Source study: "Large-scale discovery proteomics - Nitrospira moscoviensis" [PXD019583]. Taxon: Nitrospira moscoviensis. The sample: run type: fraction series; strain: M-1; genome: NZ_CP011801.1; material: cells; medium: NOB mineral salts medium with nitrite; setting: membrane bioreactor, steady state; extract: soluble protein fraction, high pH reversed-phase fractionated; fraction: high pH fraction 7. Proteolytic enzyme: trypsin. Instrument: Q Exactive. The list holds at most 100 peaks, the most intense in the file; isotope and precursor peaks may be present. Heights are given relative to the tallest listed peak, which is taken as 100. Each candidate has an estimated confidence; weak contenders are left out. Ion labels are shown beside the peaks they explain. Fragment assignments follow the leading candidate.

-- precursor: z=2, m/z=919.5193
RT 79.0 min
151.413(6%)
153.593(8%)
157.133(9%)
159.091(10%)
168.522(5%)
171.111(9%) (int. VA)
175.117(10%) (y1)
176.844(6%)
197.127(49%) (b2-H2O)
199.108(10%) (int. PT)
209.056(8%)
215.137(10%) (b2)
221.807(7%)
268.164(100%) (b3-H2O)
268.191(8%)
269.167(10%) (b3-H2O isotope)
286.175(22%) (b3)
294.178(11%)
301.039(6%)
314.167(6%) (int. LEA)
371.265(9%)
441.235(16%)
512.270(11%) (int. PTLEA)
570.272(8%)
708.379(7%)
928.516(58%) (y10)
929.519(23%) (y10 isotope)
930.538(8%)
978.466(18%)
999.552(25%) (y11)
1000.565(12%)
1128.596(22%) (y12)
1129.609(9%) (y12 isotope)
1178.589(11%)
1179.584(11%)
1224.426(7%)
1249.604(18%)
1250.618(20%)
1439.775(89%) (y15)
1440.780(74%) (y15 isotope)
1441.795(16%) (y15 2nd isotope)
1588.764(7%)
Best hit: LTAIPTLEAPSLSVAGAAR
Conf.: 0.90
Other contenders: -
PTMs: none; Theoretical neutral mass: 1837.0309 Da; Cleavages seen: 7 of 18; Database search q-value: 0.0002; Protein match: Putative Peptidase U62, TldE-like (NITMOv2_4830, A0A0K2GJR6); Order not fixed by the main ion series: L1-T2, P5-L7, P10-A18